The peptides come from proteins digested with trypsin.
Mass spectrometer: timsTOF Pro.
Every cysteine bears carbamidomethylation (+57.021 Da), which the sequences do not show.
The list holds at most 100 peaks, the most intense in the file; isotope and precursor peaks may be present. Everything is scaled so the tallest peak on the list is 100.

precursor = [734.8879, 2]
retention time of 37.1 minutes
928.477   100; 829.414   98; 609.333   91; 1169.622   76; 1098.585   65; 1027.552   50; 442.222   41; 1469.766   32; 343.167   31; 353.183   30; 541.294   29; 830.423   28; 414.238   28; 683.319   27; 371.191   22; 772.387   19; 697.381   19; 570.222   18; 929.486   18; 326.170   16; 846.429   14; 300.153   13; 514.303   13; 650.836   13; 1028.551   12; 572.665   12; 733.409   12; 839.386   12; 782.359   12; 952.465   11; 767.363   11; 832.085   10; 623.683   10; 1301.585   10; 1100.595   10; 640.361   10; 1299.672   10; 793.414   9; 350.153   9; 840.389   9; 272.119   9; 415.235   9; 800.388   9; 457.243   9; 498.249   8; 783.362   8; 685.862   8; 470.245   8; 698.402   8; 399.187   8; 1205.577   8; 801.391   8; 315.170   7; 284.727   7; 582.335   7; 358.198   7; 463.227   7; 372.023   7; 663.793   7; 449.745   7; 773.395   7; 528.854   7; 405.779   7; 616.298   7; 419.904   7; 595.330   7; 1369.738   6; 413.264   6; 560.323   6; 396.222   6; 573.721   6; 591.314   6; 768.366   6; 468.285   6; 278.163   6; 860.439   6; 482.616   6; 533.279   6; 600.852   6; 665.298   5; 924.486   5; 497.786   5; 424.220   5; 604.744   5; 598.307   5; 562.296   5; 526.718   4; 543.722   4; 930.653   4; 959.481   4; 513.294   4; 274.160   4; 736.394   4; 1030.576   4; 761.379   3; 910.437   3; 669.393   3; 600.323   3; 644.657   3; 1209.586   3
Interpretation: VAEAAVVGYPHDLK, 99%
Precursor error: -7.4 ppm
Intensity explained: 54%
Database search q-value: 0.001
Measured neutral mass: 1467.761 Da
Specificity: one end was not made by the enzyme
Residues whose order the peaks leave open: V1-E3, P10-D12, L13-K14
Labelled peaks:
928.48: y8
829.41: y7
609.33: y5
1169.62: y11
1098.59: y10
1027.55: y9
442.22: b5
353.18: b4-H2O
541.29: b6
830.42: y7 iso1
371.19: b4
772.39: y6
697.38: b8
929.49: y8 iso1
300.15: b3
1028.55: y9 iso1
640.36: b7
358.20: y3-NH3
463.23: int(PHDL)
773.40: y6 iso1
591.31: y5-H2O
860.44: b9
424.22: b5-H2O
1209.59: b12